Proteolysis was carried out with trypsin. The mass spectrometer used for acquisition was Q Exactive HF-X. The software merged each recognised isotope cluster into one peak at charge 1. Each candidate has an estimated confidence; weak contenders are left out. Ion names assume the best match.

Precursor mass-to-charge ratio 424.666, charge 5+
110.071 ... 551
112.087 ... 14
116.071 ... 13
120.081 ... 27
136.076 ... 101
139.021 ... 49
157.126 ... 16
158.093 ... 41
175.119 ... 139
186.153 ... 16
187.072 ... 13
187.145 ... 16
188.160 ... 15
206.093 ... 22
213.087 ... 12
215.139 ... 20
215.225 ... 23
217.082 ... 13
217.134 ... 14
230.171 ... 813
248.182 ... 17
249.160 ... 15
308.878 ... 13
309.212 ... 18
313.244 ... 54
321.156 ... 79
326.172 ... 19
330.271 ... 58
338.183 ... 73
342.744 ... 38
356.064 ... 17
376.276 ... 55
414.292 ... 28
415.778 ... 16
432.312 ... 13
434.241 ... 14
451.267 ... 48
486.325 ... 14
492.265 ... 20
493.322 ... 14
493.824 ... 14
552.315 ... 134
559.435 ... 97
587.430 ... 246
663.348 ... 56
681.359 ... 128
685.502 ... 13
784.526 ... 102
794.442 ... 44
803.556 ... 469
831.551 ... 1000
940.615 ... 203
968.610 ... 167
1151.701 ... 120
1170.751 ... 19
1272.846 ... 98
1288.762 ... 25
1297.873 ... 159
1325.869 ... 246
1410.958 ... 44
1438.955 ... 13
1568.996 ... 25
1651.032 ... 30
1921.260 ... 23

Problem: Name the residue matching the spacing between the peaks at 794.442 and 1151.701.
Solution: Gap of 357.259 observed, consistent with residue mass 357.258 for lysine (K) with a TMT 6/10/11-plex tag.

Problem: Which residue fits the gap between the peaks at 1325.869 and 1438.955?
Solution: Here the gap is 113.086, a match for leucine or isoleucine (L/I) with its residue mass of 113.084.

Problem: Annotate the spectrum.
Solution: y(1) +R = 175.119 | y(2) +Y = 338.183 | y(3) +L = 451.267 | y(4) +T = 552.315 | y(5) +E = 681.359 | y(6) +I = 794.442 | y(7) +K[+229.1629] = 1151.701 | y(8) +H = 1288.762 | b(1) +[+229.1629]-K[+229.1629] = 587.430 | b(2)(2+) +P = 342.744 | b(3) +F = 831.551 | b(4) +H = 968.610 | b(5) +K[+229.1629] = 1325.869 | b(6) +I = 1438.955 | y(1)-NH3 = 158.093 | y(2)-NH3 = 321.156 | y(3)-NH3 = 434.241 | y(5)-H2O = 663.348 | b(8)-H2O = 1651.032 | a(1) = 559.435 | a(3) = 803.556 | a(4) = 940.615 | a(5) = 1297.873 | a(6) = 1410.958 | int. TL-CO = 187.145 | int. TL = 215.139 | Imm-H = 110.071 | Imm-R-NH3 = 112.087 | Imm-F = 120.081 | Imm-Y = 136.076 | cleaved tag = 230.171

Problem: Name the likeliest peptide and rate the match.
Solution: [+229.1629]-K[+229.1629]PFHK[+229.1629]IETLYR, probability 99%